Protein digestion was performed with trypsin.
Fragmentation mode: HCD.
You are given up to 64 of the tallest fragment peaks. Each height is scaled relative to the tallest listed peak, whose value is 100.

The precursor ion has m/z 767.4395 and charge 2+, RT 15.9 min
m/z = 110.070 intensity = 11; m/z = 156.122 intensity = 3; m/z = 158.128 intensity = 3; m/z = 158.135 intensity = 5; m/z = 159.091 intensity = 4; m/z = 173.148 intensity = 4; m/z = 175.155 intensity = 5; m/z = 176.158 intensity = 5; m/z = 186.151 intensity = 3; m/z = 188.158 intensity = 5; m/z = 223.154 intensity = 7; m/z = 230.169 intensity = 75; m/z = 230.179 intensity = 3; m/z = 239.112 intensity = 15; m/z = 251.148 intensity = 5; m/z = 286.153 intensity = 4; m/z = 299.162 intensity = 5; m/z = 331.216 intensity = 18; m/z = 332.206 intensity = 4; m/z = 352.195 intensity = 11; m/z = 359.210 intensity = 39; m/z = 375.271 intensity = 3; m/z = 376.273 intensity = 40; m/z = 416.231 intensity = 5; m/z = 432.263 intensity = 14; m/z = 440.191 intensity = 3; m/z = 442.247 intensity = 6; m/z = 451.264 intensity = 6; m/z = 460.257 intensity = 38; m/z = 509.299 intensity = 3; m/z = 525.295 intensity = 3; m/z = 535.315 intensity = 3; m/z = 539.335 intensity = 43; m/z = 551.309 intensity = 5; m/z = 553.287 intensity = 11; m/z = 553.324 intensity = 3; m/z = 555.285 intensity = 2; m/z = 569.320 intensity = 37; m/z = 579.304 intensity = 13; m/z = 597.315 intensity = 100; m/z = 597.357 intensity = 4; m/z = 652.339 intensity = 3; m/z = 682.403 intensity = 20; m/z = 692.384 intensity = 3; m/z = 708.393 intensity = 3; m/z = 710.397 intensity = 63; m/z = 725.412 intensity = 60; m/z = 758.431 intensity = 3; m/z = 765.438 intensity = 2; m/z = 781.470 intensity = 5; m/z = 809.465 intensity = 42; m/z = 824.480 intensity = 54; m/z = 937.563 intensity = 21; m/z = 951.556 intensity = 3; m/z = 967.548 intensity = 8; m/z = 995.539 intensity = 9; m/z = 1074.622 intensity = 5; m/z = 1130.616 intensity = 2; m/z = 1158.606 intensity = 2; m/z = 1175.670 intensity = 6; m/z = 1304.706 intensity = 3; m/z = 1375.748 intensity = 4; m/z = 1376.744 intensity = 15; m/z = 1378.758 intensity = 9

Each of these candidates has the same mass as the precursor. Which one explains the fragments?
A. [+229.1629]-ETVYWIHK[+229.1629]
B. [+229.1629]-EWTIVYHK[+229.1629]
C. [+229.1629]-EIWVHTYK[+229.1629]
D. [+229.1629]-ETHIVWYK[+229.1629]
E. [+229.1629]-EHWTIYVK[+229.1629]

Option D: [+229.1629]-ETHIVWYK[+229.1629].

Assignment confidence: firm, 99%
Peak annotations: 110.070 immonium H | 159.091 immonium W | 223.154 int. HI-CO | 230.169 cleaved tag | 239.112 int. TH | 251.148 int. HI | 286.153 int. VW | 331.216 a1+ | 352.195 int. THI | 359.210 b1+ | 376.273 y1+ | 432.263 a2+ | 442.247 b2-H2O+ | 451.264 int. THIV | 460.257 b2+ | 539.335 y2+ | 569.320 a3+ | 579.304 b3-H2O+ | 597.315 b3+ | 682.403 a4+ | 692.384 b4-H2O+ | 708.393 y3-NH3+ | 710.397 b4+ | 725.412 y3+ | 758.431 prec-H2O++ | 781.470 a5+ | 809.465 b5+ | 824.480 y4+ | 937.563 y5+ | 967.548 a6+ | 995.539 b6+ | 1074.622 y6+ | 1130.616 a7+ | 1158.606 b7+ | 1175.670 y7+